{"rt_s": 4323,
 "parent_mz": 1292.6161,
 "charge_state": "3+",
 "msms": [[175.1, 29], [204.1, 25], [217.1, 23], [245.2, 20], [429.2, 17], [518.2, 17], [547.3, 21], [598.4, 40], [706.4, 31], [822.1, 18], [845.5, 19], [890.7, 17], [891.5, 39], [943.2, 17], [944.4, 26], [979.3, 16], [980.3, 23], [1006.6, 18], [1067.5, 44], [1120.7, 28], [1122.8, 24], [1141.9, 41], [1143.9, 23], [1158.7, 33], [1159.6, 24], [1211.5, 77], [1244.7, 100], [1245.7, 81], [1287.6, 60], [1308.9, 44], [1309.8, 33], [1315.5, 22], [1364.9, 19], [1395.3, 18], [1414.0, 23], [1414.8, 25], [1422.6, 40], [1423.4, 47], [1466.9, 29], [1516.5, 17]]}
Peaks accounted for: 175.1 y1; 217.1 a2; 245.2 b2; 429.2 b4-H2O; 518.2 y4 or b5; 547.3 a6; 845.5 b9; 891.5 y7; 944.4 b10; 1006.6 y8; 1120.7 y33+++ or b34+++; 1143.9 y34+++; 1158.7 b24++; 1211.5 y36+++; 1308.9 y24++; 1466.9 y28++; 1516.5 y29++
Call: MLTTAGQAAVGSGDAHGDRSVFADAQLGNADIEMTLER, probability 0.60 / anything else, probability 0.40
Neutral mass: 3874.826 Da

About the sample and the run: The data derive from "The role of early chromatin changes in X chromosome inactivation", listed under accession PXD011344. The sample originates from Mus musculus. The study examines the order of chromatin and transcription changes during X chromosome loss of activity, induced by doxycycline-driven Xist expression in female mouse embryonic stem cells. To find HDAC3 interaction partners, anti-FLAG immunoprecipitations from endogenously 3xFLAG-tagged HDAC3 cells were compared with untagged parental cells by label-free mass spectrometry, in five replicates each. Experimental condition: strain: TX1072 female embryonic stem cell line or derived clone; material: embryonic stem cell nuclear extract; extract: anti-FLAG immunoprecipitation, on-bead digest. Digestion enzyme: trypsin. The instrument was Orbitrap Fusion, and the fragmentation method was HCD. The fragment scans are low resolution (about ±0.5 m/z).